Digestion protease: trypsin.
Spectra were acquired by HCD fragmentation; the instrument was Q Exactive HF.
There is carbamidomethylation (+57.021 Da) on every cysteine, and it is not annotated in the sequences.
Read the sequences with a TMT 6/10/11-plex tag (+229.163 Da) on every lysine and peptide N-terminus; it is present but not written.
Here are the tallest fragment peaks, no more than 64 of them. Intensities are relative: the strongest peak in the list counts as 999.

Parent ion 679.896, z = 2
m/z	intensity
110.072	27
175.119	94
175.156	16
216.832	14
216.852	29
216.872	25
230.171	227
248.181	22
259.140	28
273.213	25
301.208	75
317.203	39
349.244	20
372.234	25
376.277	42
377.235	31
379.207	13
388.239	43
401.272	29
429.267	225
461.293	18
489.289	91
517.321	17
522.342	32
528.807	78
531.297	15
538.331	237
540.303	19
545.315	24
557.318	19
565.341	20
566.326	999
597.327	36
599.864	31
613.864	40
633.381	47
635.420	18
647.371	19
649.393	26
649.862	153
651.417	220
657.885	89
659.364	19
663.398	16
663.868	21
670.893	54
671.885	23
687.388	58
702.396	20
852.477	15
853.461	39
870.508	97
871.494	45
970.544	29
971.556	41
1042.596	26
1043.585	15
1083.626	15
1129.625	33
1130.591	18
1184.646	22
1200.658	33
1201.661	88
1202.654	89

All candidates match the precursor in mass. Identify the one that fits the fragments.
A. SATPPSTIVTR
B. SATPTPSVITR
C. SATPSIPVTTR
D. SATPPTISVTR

The peptide is SATPTPSVITR (B).

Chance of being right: 99%
Fragment annotation:
175.12 y1
230.17 cleaved tag
259.14 y2-NH3
317.20 b1
388.24 b2
461.29 a3
489.29 b3
670.89 p-H2O²⁺
687.39 b5
853.46 b7-H2O
870.51 y8
970.54 b8
971.56 y9
1042.60 y10
1083.63 b9